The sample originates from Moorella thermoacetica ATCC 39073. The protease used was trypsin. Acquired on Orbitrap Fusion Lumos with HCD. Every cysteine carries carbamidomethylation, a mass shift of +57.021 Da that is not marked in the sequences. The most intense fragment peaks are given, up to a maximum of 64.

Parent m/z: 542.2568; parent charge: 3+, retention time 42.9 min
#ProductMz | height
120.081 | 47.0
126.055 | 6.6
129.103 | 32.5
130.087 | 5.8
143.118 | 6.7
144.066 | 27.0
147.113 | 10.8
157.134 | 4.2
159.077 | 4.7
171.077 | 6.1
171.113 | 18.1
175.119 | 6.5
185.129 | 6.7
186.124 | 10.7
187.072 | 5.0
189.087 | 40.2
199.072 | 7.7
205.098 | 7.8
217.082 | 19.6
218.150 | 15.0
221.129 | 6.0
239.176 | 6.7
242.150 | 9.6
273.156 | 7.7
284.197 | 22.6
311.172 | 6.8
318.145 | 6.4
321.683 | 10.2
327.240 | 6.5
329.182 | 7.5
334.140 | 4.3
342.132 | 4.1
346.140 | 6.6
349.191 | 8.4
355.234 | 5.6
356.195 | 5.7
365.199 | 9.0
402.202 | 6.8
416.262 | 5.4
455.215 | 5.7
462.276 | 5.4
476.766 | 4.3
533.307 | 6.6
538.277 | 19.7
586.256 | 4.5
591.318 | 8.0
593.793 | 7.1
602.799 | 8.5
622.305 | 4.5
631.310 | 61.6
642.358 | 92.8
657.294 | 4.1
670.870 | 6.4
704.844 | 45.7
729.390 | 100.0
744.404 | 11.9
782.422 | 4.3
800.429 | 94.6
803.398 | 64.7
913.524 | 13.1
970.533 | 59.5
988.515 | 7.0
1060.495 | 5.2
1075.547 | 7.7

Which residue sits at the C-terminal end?
Lysine (K)

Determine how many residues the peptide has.
15 residues.

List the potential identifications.
DTFGESGKPDELMAK
Confidence in the match: 99%
Alternative assignments: n/a

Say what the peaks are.
803.398 (y7), 631.310 (y12++), 120.081 (imm F), 704.844 (y13++), 189.087 (a2), 129.103 (y1-H2O), 538.277 (y10++), 217.082 (b2), 218.150 (y2), 147.113 (y1), 602.799 (y11++), 349.191 (y3), 591.318 (y5), 273.156 (internal-SGK), 1075.547 (y10), 199.072 (b2-H2O), 593.793 (y11-H2O++), 988.515 (y9), 402.202 (y7++), 346.140 (b3-H2O), 130.087 (y1-NH3), 455.215 (internal-PDEL), 462.276 (y4), 622.305 (y12-H2O++), 586.256 (internal-PDELM), 334.140 (internal-FGE), 342.132 (internal-PDE), 657.294 (internal-PDELMA)
Likely also present: IGLASPEQIR/2 at m/z 542.31, with 171.113 (b2), 175.119 (y1), 284.197 (b3), 355.234 (b4), 416.262 (y3), 642.358 (y5), 729.390 (y6), 800.429 (y7), 970.533 (y9)